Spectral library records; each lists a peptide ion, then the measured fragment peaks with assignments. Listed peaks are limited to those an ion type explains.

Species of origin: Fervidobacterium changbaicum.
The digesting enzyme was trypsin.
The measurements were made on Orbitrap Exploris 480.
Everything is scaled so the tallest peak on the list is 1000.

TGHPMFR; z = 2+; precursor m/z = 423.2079
Masse 120.081 Int. 408 (immonium F); Masse 157.109 Int. 38 (y1-H2O); Masse 158.093 Int. 93 (y1-NH3); Masse 159.077 Int. 51 (b2); Masse 175.119 Int. 743 (y1); Masse 268.141 Int. 56 (a3);
Masse 275.643 Int. 64 (y4^2); Masse 278.124 Int. 83 (b3-H2O); Masse 296.136 Int. 233 (b3); Masse 305.161 Int. 36 (y2-NH3); Masse 322.186 Int. 46 (y2); Masse 344.174 Int. 121 (y5^2);
Masse 453.230 Int. 49 (y3); Masse 533.264 Int. 118 (y4-NH3); Masse 550.280 Int. 1000 (y4); Masse 687.345 Int. 44 (y5)
Probability correct: 0.95

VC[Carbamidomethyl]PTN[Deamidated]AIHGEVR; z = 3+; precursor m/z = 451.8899
Masse 133.043 Int. 594 (immonium C(cam)); Masse 175.120 Int. 1000 (y1); Masse 232.112 Int. 217 (a2); Masse 260.106 Int. 416 (b2); Masse 274.188 Int. 507 (y2); Masse 299.159 Int. 215 (y5^2);
Masse 440.223 Int. 238 (y8-NH3^2); Masse 448.734 Int. 361 (y8^2); Masse 460.255 Int. 288 (y4); Masse 499.258 Int. 471 (y9^2); Masse 547.778 Int. 336 (y10^2); Masse 597.309 Int. 634 (y5);
Masse 710.400 Int. 199 (y6); Masse 781.433 Int. 331 (y7); Masse 896.453 Int. 804 (y8); Masse 997.509 Int. 521 (y9)
Probability correct: 0.99

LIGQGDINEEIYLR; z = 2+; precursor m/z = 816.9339
Masse 136.076 Int. 76 (immonium Y); Masse 158.093 Int. 41 (y1-NH3); Masse 171.113 Int. 34 (IG internal); Masse 175.119 Int. 224 (y1); Masse 186.088 Int. 220 (GQ internal); Masse 199.180 Int. 1000 (a2);
Masse 227.176 Int. 363 (b2); Masse 243.108 Int. 45 (GQG internal); Masse 244.094 Int. 81 (NE internal); Masse 284.197 Int. 77 (b3); Masse 288.203 Int. 86 (y2); Masse 299.172 Int. 61 (IGQ internal);
Masse 358.136 Int. 81 (GQGD internal); Masse 451.265 Int. 292 (y3); Masse 486.219 Int. 39 (INEE internal); Masse 564.350 Int. 152 (y4); Masse 666.332 Int. 76 (y11-H2O^2); Masse 693.395 Int. 215 (y5);
Masse 695.339 Int. 74 (y12-NH3^2); Masse 804.428 Int. 31 (y6-H2O); Masse 822.440 Int. 194 (y6); Masse 919.458 Int. 65 (y7-NH3); Masse 936.478 Int. 597 (y7); Masse 1049.565 Int. 372 (y8);
Masse 1164.586 Int. 190 (y9); Masse 1221.614 Int. 885 (y10); Masse 1332.656 Int. 46 (y11-NH3); Masse 1349.684 Int. 76 (y11); Masse 1389.661 Int. 76 (y12-NH3); Masse 1406.690 Int. 983 (y12)
Probability correct: 0.99

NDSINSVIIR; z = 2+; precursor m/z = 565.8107
Masse 158.093 Int. 109 (y1-NH3); Masse 175.119 Int. 395 (y1); Masse 185.164 Int. 247 (VI-CO internal); Masse 187.107 Int. 362 (SV internal); Masse 202.083 Int. 237 (a2); Masse 212.066 Int. 68 (b2-H2O);
Masse 213.050 Int. 135 (b2-NH3); Masse 213.159 Int. 104 (VI internal); Masse 230.077 Int. 504 (b2); Masse 288.202 Int. 202 (y2); Masse 299.097 Int. 339 (b3-H2O); Masse 317.108 Int. 111 (b3);
Masse 401.287 Int. 145 (y3); Masse 500.352 Int. 131 (y4); Masse 587.386 Int. 239 (y5); Masse 684.407 Int. 84 (y6-NH3); Masse 701.429 Int. 1000 (y6); Masse 814.517 Int. 375 (y7);
Masse 884.525 Int. 63 (y8-NH3); Masse 901.547 Int. 588 (y8); Masse 1016.580 Int. 60 (y9)
Probability correct: 0.99

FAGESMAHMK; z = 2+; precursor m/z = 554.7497
Masse 120.081 Int. 1000 (immonium F); Masse 129.102 Int. 323 (y1-H2O); Masse 130.086 Int. 92 (y1-NH3); Masse 147.113 Int. 194 (y1); Masse 191.117 Int. 389 (a2); Masse 219.112 Int. 196 (b2);
Masse 415.208 Int. 89 (y3); Masse 486.246 Int. 71 (y4); Masse 617.283 Int. 43 (y5); Masse 704.321 Int. 140 (y6); Masse 890.384 Int. 324 (y8); Masse 961.409 Int. 199 (y9)
Probability correct: 0.99